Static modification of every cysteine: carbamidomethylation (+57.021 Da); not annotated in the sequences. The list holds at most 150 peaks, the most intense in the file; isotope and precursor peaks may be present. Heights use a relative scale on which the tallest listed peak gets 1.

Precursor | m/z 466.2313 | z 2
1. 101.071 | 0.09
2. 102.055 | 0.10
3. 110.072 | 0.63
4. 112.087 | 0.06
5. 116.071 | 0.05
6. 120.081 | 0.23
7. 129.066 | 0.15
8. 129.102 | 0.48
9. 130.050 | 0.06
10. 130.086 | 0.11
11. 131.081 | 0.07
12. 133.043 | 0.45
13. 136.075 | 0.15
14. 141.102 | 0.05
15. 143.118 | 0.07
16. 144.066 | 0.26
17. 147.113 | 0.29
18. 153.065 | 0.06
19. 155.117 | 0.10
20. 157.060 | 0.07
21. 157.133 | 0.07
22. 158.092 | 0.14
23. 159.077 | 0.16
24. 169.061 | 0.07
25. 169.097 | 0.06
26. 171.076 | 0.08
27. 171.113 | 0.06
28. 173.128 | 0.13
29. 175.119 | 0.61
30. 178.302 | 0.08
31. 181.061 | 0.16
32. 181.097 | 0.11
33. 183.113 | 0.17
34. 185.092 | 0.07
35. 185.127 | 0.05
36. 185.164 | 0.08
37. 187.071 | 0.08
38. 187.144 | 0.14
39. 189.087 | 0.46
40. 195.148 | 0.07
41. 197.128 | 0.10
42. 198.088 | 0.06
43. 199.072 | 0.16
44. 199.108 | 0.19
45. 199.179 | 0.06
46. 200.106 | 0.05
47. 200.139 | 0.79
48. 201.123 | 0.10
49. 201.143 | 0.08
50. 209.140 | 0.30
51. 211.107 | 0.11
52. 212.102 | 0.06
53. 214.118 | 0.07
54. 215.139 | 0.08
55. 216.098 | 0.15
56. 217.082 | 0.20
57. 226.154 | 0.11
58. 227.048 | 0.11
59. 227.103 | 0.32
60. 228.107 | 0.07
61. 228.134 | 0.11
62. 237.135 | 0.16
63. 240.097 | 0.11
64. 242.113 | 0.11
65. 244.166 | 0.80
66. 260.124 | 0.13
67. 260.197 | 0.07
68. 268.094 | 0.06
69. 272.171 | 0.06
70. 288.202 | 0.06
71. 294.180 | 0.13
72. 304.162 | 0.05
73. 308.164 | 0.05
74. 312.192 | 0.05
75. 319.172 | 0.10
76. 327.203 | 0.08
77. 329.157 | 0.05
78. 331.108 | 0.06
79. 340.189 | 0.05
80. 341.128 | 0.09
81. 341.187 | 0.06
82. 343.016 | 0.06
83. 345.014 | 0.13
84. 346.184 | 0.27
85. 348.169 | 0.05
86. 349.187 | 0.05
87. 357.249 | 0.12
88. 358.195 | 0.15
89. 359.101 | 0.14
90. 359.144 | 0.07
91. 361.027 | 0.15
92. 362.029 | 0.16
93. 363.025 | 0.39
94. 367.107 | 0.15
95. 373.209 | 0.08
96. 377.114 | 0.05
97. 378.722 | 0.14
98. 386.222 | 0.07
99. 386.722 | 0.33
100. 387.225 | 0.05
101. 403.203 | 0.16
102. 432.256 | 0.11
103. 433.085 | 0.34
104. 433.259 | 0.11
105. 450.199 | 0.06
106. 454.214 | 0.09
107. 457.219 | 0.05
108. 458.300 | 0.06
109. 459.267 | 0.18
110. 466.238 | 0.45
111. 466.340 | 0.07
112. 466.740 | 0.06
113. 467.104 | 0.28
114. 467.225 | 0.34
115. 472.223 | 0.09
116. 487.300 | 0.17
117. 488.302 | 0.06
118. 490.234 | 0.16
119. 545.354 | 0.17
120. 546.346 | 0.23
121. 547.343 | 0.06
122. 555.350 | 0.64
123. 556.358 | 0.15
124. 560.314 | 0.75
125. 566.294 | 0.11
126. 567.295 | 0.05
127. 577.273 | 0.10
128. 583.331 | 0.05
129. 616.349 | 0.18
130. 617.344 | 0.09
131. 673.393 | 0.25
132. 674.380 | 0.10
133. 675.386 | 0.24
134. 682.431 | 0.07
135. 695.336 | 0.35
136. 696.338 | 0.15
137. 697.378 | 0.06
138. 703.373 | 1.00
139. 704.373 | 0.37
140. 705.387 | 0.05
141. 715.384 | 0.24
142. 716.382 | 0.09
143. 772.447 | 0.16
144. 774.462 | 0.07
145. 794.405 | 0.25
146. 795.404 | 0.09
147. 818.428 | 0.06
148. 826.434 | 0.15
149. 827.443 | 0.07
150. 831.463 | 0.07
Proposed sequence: DTCPTLPK
Confidence in the match: 0.99
PTMs: only the fixed ones
Chemical formula: C39H66N10O14S
Monoisotopic mass: 930.4481 Da
Matched intensity: 20%
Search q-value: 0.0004
Protein's organism: Homo sapiens
Observed mass: 930.448 Da
Explained peaks:
244.166 y_2+
555.350 y_5+
129.102 y_1-H2O+
189.087 a_2+
133.043 Imm-C(cam)
147.113 y_1+
715.384 y_6+
217.082 b_2+
199.072 b_2-H2O+
556.358 y_5+ isotope
358.195 y_6++
359.101 b_3-H2O+
357.249 y_3+
130.086 y_1-NH3+
226.154 y_2-H2O+
716.382 y_6+ isotope
458.300 y_4+
377.114 b_3+
349.187 y_6-H2O++

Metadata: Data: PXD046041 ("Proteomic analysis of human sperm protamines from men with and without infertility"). organism=Homo sapiens. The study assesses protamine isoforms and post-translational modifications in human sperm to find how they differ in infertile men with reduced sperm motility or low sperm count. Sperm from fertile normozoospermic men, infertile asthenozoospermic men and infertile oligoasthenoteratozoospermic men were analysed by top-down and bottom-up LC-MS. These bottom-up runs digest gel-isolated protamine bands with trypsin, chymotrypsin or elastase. The sample: material: sperm; extract: acid-extracted protamines, gel bands of protamine 1 and 2. Enzyme used for proteolysis: trypsin. Source instrument: Orbitrap Fusion Lumos.